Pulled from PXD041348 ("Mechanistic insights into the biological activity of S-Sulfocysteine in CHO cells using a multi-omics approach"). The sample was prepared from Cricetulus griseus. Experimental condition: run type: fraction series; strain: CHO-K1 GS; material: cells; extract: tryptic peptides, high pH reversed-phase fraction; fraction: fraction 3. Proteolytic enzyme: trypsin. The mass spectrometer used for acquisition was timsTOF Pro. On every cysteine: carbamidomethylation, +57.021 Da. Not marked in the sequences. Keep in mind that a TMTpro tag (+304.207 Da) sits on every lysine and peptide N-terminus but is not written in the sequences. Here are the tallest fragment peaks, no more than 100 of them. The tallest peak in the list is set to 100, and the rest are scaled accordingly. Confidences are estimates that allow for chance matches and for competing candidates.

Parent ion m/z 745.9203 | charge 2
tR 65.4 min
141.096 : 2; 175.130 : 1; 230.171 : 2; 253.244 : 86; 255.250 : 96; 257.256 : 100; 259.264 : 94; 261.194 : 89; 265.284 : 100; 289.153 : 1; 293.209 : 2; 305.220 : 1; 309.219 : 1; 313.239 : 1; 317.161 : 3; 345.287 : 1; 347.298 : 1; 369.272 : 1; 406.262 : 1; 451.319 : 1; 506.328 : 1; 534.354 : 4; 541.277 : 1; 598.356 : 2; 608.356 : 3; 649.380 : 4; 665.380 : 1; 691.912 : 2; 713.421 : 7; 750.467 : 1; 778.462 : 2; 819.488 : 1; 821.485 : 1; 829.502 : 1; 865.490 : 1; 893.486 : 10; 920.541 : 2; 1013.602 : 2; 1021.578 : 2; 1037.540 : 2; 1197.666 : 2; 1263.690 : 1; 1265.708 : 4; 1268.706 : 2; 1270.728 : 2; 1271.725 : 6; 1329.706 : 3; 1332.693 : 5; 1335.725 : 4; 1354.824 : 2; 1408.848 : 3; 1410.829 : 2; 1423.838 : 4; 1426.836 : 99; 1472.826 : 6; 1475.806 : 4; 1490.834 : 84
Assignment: TTTGLDM(+15.99)K
Confidence: 90%
Chemical formula: C51[13C]14H113N11[15N]4O21S | Theoretical neutral mass: 1489.8307 Da | Precursor error: -3.1 ppm | Organism: Cricetulus griseus
Fragment assignments: 406.262 = b1, 451.319 = y1, 534.354 = y2-CH4SO, 598.356 = y2, 608.356 = b3, 649.380 = y3-CH4SO, 665.380 = b4, 750.467 = a5, 778.462 = b5, 819.488 = y5-CH4SO, 865.490 = a6, 893.486 = b6, 920.541 = y6-CH4SO, 1021.578 = y7-CH4SO, 1490.834 = precursor